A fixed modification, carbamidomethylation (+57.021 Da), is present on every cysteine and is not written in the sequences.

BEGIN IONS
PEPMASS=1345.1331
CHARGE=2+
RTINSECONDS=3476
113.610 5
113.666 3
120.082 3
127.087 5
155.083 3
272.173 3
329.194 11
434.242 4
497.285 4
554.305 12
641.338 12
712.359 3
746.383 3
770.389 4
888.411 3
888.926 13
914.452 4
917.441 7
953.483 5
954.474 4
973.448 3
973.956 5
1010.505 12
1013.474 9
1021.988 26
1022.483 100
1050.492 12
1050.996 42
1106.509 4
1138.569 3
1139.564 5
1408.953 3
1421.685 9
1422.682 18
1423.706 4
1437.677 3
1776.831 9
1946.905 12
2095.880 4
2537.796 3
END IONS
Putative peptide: GFSGLQGPP(+15.99)GPP(+15.99)GSPGEQGPSGASGPAGPR
Estimated probability: 20%
Alternatives: GFSGLQGPP(+15.99)GPPGSP(+15.99)GEQGPSGASGPAGPR (15%)
The site of the modification is ambiguous.
Measured neutral mass: 2688.252 Da
Peak assignments (first sequence): {"imm. F": 120.082, "y2": 272.173, "y3": 329.194, "y5": 497.285, "y6": 554.305, "y7": 641.338, "y20++": 888.411, "b10": 914.452, "y11": 953.483, "y22++": 973.448, "y22++ M+1": 973.956, "y12": 1010.505, "y23-NH3++": 1013.474, "y23++": 1021.988, "y24++": 1050.492, "y13": 1138.569, "y16": 1421.685, "b16": 1422.682}

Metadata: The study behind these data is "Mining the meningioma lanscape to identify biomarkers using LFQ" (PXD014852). Organism of origin: Homo sapiens. Recorded for this sample: material: brain tumor tissue; clinical group: meningioma. Protease: trypsin. MS instrument: Q Exactive | fragmentation: HCD.